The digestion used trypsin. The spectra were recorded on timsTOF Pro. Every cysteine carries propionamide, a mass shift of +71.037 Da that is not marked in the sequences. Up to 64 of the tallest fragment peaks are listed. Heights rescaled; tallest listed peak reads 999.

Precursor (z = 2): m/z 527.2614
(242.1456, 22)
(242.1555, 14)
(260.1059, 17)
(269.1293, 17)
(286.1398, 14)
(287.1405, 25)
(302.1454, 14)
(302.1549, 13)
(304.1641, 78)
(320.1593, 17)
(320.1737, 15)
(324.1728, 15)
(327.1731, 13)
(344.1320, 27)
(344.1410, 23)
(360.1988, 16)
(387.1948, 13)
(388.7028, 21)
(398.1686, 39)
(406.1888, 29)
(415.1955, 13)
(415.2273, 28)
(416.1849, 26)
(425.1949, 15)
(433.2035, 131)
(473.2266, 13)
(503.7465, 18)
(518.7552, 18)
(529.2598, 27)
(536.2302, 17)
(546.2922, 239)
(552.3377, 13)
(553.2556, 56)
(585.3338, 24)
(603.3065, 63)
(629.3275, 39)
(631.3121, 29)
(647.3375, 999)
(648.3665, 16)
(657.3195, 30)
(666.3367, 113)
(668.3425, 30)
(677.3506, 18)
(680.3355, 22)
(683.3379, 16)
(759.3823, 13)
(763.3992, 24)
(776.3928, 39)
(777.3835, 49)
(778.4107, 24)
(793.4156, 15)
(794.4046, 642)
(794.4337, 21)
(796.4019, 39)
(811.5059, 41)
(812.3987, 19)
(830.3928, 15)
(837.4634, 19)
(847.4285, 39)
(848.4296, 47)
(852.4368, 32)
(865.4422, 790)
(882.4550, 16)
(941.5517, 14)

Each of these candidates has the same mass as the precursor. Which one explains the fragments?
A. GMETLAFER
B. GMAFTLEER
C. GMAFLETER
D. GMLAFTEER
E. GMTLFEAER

Candidate B, GMAFTLEER.

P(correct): 0.99
Annotation: 260.1059 = b3, 287.1405 = y2-NH3, 304.1641 = y2, 320.1593 = AFT internal, 324.1728 = y5++, 388.7028 = y6-H2O++, 415.1955 = y3-H2O, 416.1849 = y3-NH3, 433.2035 = y3, 473.2266 = TLEE internal, 529.2598 = y4-NH3, 546.2922 = y4, 603.3065 = b6-H2O, 629.3275 = y5-H2O, 647.3375 = y5, 776.3928 = y6-H2O, 777.3835 = y6-NH3, 794.4046 = y6, 847.4285 = y7-H2O, 848.4296 = y7-NH3, 865.4422 = y7